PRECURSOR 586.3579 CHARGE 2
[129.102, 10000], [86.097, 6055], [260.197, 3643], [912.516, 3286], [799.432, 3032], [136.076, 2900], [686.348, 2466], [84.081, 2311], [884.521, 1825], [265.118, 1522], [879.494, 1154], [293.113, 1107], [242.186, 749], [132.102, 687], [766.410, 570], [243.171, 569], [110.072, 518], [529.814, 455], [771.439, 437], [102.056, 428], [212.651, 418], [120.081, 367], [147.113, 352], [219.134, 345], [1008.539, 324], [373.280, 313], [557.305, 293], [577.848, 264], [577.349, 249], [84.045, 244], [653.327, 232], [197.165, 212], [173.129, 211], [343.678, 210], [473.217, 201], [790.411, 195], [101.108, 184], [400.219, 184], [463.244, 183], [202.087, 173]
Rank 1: REASLELIKL
Confidence in the match: confident
Mods: none | Formula: C52H94N14O16 | Error: +3.4 ppm | Intensity explained: 56% | Bonds covered: 5 of 9 | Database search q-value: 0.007 | Order not shown by the fragments: R1-L5
Peak assignments: L/I immonium 86.097, y2 260.197, b8 912.516, b7 799.432, b6 686.348, K-NH3 immonium 84.081, a8 884.521, y2-H2O 242.186, y1 132.102, y2-NH3 243.171, a7 771.439, E immonium 102.056, y3 373.280, b5 557.305, precursor-NH3++ 577.848, precursor-H2O++ 577.349, E-H2O immonium 84.045, b6++ 343.678, K immonium 101.108, b7++ 400.219

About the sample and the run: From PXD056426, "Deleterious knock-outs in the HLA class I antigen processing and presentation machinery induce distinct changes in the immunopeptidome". Species of origin: Homo sapiens. Conditions of this sample: strain: HAP1; material: cultured cells; extract: HLA class I immunopeptides (W6/32 immunoprecipitation). Digestion protocol: none (no protease). The instrument was Q Exactive HF, and the fragmentation method was HCD.